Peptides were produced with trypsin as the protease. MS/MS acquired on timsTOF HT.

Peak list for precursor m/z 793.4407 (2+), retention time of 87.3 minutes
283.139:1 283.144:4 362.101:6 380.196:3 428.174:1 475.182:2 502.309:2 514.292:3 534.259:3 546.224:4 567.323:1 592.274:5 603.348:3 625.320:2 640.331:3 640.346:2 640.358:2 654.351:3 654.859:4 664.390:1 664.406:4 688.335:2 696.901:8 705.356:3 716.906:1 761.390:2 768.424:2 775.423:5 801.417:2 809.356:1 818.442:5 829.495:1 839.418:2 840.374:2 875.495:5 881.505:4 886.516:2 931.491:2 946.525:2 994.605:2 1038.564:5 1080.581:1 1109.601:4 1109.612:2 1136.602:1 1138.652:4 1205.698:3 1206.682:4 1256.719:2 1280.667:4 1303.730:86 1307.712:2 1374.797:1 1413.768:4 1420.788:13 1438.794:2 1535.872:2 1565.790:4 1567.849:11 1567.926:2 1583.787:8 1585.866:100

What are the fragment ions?
640.331 -> y5+; 768.424 -> y6+; 881.505 -> y7+; 994.605 -> y8+; 1109.612 -> y9+; 1206.682 -> y10+; 1303.730 -> y11+; 283.139 -> b3+; 380.196 -> b4+; 592.274 -> b6+; 705.356 -> b7+; 818.442 -> b8+; 946.525 -> b9+; 1307.712 -> b12+; 654.351 -> b12++; 1420.788 -> b13+; 1413.768 -> y12-H2O+; 688.335 -> b7-NH3+; 801.417 -> b8-NH3+; 1585.866 -> prec+; 664.406 -> PPDILK internal

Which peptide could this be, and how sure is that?
#1 GPQPPDILKPTYIF (confident)

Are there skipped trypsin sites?
The peptide contains none.

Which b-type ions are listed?
b3, b4, b6, b7, b8, b9, b12 and b13.